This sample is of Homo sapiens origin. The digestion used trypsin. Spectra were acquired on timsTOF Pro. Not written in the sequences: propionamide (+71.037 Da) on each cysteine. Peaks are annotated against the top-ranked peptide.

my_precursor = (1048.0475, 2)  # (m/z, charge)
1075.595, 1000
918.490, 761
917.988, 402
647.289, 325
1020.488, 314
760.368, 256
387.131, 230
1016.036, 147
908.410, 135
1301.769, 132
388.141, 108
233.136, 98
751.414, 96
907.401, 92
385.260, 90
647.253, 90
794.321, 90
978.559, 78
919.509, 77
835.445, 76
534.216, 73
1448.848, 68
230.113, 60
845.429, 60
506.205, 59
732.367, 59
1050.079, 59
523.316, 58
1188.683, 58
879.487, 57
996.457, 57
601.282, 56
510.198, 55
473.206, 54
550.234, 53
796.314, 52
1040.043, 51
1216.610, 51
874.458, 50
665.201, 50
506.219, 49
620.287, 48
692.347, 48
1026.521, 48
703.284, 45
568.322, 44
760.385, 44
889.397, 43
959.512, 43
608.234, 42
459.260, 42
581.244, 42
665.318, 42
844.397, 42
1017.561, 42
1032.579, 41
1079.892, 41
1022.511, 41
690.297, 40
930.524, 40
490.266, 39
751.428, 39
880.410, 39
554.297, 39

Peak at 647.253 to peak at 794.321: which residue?
gap=147.068; residue=phenylalanine (F); residue mass=147.068

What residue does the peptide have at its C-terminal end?
Arginine [R].

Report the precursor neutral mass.
2094.080 Da, calculated as (m/z − 1.00728) × 2.

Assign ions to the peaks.
- 230.113: internal QT
- 233.136: a2
- 385.260: y3
- 387.131: internal PCD
- 550.234: internal CDFL
- 554.297: internal PVQTQ
- 647.253: b5
- 647.289: internal PCDFL
- 751.414: y6
- 760.368: internal PCDFLI
- 794.321: b6
- 879.487: y7
- 889.397: b7-H2O
- 907.401: b7
- 917.988: y15++
- 918.490: y15++ 13C
- 978.559: y8
- 1020.488: b8
- 1075.595: y9
- 1188.683: y10
- 1216.610: b10
- 1301.769: y11
- 1448.848: y12

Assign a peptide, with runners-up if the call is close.
M[Oxidation]IPCDFLIPVQTQHPIR
Posterior probability: 0.99
Other contenders: none close

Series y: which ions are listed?
y3, y6, y7, y8, y9, y10, y11, y12 and y15.

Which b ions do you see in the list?
b5, b6, b7, b8 and b10.